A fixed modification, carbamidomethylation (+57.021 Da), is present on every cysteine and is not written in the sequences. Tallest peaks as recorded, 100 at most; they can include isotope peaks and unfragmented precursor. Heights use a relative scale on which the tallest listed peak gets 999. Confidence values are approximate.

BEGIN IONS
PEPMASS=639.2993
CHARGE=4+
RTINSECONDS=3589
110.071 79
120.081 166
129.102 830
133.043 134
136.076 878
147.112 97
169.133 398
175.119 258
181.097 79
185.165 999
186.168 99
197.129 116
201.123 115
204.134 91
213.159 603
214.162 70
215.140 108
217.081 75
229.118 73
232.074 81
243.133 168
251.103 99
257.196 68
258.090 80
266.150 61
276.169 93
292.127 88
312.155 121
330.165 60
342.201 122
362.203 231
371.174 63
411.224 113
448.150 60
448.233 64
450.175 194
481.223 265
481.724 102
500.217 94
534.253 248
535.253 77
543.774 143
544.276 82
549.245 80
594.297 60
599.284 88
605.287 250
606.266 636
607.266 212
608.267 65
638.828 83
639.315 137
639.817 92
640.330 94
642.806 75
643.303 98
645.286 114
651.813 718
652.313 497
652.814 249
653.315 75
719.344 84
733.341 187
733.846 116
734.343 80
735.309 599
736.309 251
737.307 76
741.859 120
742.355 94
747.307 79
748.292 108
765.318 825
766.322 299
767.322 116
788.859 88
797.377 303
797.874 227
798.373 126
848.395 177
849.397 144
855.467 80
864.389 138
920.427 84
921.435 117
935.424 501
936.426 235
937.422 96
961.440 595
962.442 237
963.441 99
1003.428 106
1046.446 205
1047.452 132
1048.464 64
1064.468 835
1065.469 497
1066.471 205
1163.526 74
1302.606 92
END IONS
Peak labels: 147.112: y1 +K; 204.134: y2 +G; 362.203: y4 +GT; 534.253: y6 +GD; 605.287: y7 +A; 765.318: y8 +C; 864.389: y9 +V; 961.440: y10 +P; 481.223: y10^2+; 257.196: b2 +KK; 129.102: b2^2+; 855.467: b7; 543.774: b9^2+ +CA; 594.297: b10^2+ +T; 1302.606: b11 +D; 651.813: b11^2+; 733.341: b12^2+ +Y; 797.377: b13^2+ +Q; 747.307: y8-18; 748.292: y8-17; 642.806: b11-18^2+; 643.303: b11-17^2+; 788.859: b13-17^2+; 169.133: int. PV-28; 197.129: int. PV; 201.123: int. EV-28; 215.140: int. LE-28; 217.081: int. TD; 229.118: int. EV; 232.074: int. CA; 243.133: int. LE; 258.090: int. PC; 292.127: int. YQ; 342.201: int. LEV; 371.174: int. PCL; 448.150: int. CATD; 500.217: int. PCLE; 599.284: int. PCLEV; 133.043: immonium C(cam); 136.076: immonium Y; 481.724: y10^2+ isotope; 535.253: y6 isotope; 544.276: b9^2+ isotope; 652.313: b11^2+ isotope; 652.814: b11^2+ 2nd isotope; 653.315: b11^2+ 3rd isotope; 733.846: b12^2+ isotope; 734.343: b12^2+ 2nd isotope; 766.322: y8 isotope; 767.322: y8 2nd isotope; 797.874: b13^2+ isotope; 798.373: b13^2+ 2nd isotope; 962.442: y10 isotope; 963.441: y10 2nd isotope
Peptide call: KKPCLEVCATDYQPVCAGDGTGK - near certain
Mass error: +0.7 ppm | Share of listed intensity explained: 54% | Cleavages seen: 14 of 22 | From protein: Uncharacterized protein (GEV33_011538, A0A8J6L9Q9) | Position in protein: 418-440 | Order taken from the database: P3-V7, C8-A9, G18-D19, G20-T21

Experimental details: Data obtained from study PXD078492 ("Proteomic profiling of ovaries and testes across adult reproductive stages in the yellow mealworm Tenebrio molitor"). Species: Tenebrio molitor. Sample conditions: material: ovary; time: 1 days post-eclosion. Digestion protease: trypsin. Instrument used: Q Exactive HF. Fragmentation used: HCD.